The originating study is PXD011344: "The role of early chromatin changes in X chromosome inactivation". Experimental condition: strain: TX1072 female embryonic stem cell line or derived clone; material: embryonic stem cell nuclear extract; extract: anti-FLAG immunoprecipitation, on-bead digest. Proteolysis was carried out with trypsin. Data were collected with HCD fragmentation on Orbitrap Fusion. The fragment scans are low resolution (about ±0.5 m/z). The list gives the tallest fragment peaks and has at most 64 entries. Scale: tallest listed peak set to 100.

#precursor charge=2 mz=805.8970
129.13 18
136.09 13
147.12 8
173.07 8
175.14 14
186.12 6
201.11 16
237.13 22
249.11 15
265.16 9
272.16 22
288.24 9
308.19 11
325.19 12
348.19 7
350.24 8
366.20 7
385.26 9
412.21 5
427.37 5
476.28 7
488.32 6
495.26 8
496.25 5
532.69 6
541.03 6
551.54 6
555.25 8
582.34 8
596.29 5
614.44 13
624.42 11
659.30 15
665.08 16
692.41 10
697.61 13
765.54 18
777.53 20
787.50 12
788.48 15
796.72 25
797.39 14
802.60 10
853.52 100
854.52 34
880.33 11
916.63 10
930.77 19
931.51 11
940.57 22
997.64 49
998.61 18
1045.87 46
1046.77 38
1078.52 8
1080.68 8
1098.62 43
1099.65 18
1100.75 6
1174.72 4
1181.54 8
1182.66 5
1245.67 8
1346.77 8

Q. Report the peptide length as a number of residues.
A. It has 16 residues.

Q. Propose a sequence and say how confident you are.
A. TYTM[+15.9949]TGSPGSGGLLPR 99%

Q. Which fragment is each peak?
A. 136.09 -> Y immonium, 175.14 -> y1, 237.13 -> a2, 265.16 -> b2, 272.16 -> y2, 348.19 -> b3-18, 366.20 -> b3, 385.26 -> y3, 427.37 -> y9^2, 495.26 -> b4-18, 541.03 -> y12-18^2, 555.25 -> y5, 596.29 -> b5-18, 614.44 -> y13-18^2 or b5, 796.72 -> precursor-18^2, 853.52 -> y9, 854.52 -> y9 M+1, 940.57 -> y10, 997.64 -> y11, 998.61 -> y11 M+1, 1080.68 -> y12-18, 1098.62 -> y12, 1099.65 -> y12 M+1, 1245.67 -> y13, 1346.77 -> y14